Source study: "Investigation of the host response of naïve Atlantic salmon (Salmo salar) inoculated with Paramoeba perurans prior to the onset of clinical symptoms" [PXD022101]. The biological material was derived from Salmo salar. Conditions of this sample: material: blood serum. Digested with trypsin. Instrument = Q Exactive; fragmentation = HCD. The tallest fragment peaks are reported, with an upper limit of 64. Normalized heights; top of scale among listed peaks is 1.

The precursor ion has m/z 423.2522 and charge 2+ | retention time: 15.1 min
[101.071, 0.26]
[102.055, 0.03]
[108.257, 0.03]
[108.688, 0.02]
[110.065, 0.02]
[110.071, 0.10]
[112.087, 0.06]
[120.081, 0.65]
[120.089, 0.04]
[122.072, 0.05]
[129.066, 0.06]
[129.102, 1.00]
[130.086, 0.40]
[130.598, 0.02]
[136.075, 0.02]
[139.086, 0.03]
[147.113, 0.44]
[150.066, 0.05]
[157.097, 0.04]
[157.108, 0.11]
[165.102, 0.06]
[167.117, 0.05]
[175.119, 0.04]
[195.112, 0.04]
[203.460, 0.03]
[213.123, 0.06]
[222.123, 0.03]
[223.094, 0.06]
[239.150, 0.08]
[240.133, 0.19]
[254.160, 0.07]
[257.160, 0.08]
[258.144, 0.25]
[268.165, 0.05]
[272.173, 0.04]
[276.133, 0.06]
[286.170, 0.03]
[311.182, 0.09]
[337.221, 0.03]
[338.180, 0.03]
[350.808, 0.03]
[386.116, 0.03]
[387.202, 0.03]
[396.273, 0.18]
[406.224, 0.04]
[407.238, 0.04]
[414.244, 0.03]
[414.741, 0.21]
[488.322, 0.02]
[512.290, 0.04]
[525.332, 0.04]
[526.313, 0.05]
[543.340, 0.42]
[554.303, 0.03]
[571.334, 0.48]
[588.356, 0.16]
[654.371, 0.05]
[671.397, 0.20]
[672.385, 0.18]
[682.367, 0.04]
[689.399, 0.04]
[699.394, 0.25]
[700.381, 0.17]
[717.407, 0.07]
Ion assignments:
147.113 → y(1) +K
268.165 → y(4)++ +LFQ
689.399 → y(6) +PG
254.160 → b(2) +RP
311.182 → b(3) +G
571.334 → b(5) +LF
286.170 → b(5)++
699.394 → b(6) +Q
129.102 → y(1)-H2O
130.086 → y(1)-NH3
257.160 → y(2)-H2O
258.144 → y(2)-NH3
407.238 → b(4)-NH3
554.303 → b(5)-NH3
682.367 → b(6)-NH3
543.340 → a(5)
671.397 → a(6)
414.244 → p-H2O++
414.741 → p-NH3++
276.133 → internal FQ
101.071 → imm. Q
112.087 → imm. R-NH3
120.081 → imm. F
Putative peptide: RPGLFQK, probability 95%
Modifications: none
Calculated monoisotopic mass: 844.4919 Da
Mass error: -2.5 ppm
Cleavages seen: 5 of 6
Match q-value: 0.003
Protein: Apolipoprotein B-100 (apoba, A0A1S3SQ44)
Neutral mass: 844.490 Da
Order not shown by the fragments: L4-F5